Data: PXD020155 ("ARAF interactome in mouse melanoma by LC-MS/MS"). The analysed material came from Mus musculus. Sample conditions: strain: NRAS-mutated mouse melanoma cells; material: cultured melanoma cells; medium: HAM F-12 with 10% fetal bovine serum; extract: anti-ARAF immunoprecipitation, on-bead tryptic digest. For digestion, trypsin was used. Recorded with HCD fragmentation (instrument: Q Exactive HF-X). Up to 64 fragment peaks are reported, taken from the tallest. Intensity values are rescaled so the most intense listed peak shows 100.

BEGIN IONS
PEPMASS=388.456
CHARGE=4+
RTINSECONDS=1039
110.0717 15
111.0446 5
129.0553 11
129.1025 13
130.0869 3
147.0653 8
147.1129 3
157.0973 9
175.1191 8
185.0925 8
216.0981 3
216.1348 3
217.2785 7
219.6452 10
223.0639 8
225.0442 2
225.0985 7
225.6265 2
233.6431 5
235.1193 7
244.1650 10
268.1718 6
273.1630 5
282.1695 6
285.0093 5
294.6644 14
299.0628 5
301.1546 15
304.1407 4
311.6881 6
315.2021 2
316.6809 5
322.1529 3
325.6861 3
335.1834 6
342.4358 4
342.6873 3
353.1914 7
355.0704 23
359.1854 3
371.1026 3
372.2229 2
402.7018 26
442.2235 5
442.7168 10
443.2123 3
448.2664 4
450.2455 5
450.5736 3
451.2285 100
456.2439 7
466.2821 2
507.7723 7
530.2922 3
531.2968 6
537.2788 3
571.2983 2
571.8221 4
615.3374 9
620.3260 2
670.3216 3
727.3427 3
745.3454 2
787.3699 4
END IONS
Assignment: SPHSKLPSEQRER
Assignment confidence: very high, 99%
PTMs: none
Elemental formula: C64H107N23O22
Calculated monoisotopic mass: 1549.7961 Da
Intensity explained: 63%
Bond coverage: 9 of 12
Organism: Mus musculus
Measured neutral mass: 1549.795 Da
Annotation:
  110.0717 imm. H
  157.0973 a2
  175.1191 y1
  185.0925 b2
  216.1348 SK internal
  225.0985 HS internal
  235.1193 PH internal
  294.6644 y4^2
  301.1546 y7^3
  304.1407 b3-18
  316.6809 b6-18^2
  322.1529 b3
  325.6861 b6^2
  335.1834 HSK-18 internal
  342.4358 y11^4
  342.6873 y11^4 M+1
  353.1914 HSK internal
  359.1854 y5^2
  402.7018 y6^2
  442.2235 y7-18^2
  442.7168 y7-17^2
  450.2455 PHSK internal
  451.2285 y7^2
  456.2439 y11^3
  507.7723 y8^2
  537.2788 b5
  571.2983 y4-17
  571.8221 y9^2
  615.3374 y10^2
  727.3427 PSEQRE internal
  787.3699 y6-17